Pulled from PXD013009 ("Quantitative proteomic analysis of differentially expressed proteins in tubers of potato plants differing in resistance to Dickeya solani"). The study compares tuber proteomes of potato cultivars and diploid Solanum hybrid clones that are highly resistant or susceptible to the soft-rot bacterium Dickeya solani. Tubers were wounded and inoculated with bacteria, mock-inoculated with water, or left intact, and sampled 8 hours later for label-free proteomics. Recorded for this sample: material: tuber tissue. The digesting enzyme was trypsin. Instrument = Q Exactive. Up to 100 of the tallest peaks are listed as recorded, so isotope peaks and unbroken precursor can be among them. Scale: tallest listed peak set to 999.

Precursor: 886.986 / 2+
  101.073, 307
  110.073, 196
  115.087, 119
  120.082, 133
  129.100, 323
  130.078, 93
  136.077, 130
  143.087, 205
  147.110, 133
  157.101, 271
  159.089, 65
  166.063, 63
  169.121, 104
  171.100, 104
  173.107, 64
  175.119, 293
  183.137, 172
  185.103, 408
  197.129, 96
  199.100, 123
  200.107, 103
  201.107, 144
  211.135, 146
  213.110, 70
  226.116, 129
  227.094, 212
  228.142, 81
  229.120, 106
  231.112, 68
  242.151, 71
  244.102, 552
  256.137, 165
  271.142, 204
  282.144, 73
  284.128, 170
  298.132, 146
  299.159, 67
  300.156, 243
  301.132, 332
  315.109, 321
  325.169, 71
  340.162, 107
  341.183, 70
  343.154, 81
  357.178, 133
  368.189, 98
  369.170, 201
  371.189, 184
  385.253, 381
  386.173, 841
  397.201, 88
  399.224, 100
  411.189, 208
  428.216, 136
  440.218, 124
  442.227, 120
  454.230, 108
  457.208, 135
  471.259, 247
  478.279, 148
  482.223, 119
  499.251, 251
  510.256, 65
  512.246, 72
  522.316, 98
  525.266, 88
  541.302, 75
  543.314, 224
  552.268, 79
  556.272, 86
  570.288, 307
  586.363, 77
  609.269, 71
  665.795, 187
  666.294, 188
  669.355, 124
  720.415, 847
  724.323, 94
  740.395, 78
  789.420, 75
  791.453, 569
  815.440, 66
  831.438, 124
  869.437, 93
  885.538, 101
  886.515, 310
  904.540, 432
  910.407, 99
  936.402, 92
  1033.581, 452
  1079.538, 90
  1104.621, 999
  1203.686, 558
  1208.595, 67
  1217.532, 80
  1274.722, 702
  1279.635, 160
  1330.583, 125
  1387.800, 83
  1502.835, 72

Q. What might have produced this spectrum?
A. AAQDIAVAELAPTHPIR - 99%

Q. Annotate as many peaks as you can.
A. immonium H 110.07 | a2 115.09 | y1 175.12 | internal-DI 229.12 | internal-AVA 242.15 | b3 271.14 | internal-DIA 300.16 | internal-QDI 357.18 | y3 385.25 | internal-DIAV 399.22 | internal-AQDI 428.22 | a5 471.26 | b5-17 482.22 | b5 499.25 | y4 522.32 | b6 570.29 | b7 669.36 | y6 720.42 | b8 740.40 | y7 791.45 | b9 869.44 | y8 904.54 | y9 1033.58 | y10 1104.62 | y11 1203.69 | y12 1274.72 | y13 1387.80 | y14 1502.84

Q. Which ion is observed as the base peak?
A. The peak at m/z 1104.621 belongs to y10, i.e. the last 10 residues (AELAPTHPIR), charge 1+.

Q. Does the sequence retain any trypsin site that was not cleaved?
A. Zero.

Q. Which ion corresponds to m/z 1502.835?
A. At m/z 1502.835: y14, corresponding to the last 14 residues (DIAVAELAPTHPIR), charge 1+.